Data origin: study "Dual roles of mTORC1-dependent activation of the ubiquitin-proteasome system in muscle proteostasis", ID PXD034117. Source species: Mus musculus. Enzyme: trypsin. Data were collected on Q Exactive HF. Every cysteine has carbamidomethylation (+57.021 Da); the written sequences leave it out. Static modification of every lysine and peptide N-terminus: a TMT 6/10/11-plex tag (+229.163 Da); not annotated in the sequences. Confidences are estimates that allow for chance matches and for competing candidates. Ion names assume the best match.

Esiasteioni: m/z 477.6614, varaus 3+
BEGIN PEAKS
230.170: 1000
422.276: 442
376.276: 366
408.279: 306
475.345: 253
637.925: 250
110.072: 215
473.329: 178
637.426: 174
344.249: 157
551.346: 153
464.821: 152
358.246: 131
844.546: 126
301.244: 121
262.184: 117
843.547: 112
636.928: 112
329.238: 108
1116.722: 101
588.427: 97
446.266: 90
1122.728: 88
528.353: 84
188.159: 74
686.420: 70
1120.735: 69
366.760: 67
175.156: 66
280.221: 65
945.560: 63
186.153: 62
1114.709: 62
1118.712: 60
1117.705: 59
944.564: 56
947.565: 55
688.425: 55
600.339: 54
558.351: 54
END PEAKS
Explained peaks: 230.170 intact tag, 358.246 b3^2+, 376.276 y1, 422.276 b4^2+, 475.345 y2, 528.353 b6^2+, 588.427 y3, 843.547 b4, 844.546 y6
Sequence: KGAQIVK (confidence 0.99)
Mass error: +2.4 ppm
Intensity explained: 44%
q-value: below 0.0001
Protein: Ankyrin-1 (Ank1, Q02357)
Protein's organism: Mus musculus
Stretches of unproven order: G2-A3